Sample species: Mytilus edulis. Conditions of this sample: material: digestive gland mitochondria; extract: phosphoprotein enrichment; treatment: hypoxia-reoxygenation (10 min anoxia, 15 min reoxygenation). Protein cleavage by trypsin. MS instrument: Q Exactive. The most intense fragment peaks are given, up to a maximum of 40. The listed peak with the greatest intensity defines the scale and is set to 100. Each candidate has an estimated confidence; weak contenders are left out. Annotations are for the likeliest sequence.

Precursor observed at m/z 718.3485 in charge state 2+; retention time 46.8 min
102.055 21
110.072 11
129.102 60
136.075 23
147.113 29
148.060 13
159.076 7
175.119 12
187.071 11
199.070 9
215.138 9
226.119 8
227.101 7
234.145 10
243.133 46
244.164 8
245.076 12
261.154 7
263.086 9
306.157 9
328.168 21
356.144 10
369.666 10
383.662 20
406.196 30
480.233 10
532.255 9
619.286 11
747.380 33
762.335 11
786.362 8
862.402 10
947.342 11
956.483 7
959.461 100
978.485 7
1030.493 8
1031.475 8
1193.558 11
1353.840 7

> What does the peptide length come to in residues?
It has 12 residues.

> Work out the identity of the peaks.
102.055 [immonium E]; 136.075 [immonium Y]; 175.119 [y1]; 215.138 [a2]; 227.101 [int(PE)]; 243.133 [b2]; 306.157 [y2]; 406.196 [b3]; 480.233 [y8++]; 532.255 [y4]; 619.286 [y5]; 747.380 [y6]; 862.402 [y7]; 959.461 [y8]; 1030.493 [y9]; 1193.558 [y10]

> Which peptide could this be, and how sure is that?
IEYAPN[Deamidated]KSPEMR, probability 99%

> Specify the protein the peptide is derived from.
Protein 4.1 homolog,Cytoskeletal protein 4.1,Band 4.1-like protein 1,Band 4.1-like protein 2,Protein 4.1,Band 4.1-like protein 3 (MEDL_32026, A0A8S3SC82), residues 365 to 376.

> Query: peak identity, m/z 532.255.
At m/z 532.255 the ion is y4, which denotes the last 4 residues (PEMR), charge 1+.

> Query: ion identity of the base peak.
At m/z 959.461: y8, corresponding to the last 8 residues (PNKSPEMR), charge 1+.